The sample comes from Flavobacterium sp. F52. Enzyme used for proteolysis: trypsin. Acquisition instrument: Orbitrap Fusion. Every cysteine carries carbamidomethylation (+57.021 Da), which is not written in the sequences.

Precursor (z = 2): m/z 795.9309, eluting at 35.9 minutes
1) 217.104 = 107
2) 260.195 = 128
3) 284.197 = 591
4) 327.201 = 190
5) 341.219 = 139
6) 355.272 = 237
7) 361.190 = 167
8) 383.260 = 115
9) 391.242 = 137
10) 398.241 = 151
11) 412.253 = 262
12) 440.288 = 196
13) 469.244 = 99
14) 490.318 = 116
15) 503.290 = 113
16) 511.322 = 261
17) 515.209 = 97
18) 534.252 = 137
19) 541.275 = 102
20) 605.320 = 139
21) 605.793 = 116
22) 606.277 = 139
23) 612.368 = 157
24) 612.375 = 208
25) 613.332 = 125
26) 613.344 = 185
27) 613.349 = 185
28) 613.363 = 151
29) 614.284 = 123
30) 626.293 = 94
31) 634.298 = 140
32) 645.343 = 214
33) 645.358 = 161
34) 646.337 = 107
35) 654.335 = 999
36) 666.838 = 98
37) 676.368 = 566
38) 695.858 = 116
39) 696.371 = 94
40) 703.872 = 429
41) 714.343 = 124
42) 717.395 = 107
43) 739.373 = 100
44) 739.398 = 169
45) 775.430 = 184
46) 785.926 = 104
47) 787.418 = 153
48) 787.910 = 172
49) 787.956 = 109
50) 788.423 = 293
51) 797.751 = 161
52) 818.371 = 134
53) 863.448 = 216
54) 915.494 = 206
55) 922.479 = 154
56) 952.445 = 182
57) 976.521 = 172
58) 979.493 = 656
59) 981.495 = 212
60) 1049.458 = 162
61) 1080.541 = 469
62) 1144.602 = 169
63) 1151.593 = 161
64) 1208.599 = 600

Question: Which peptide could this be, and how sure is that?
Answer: IAVVGATGM[Oxidation]VGEVMLK
Match probability: 0.99

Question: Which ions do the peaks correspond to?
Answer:
y13^2+	654.335
y9	979.493
y12	1208.599
b3	284.197
y6	676.368
y10	1080.541
y14^2+	703.872
b6	511.322
a4	355.272
y13-H2O^2+	645.343
b10	915.494
b5	440.288
int AVVG	327.201
y7	775.430
y15^2+	739.398
y12-CH4SO	1144.602
y11	1151.593
b7	612.368
y8	922.479
prec-NH3^2+	787.418
y3	391.242
y2	260.195
b4	383.260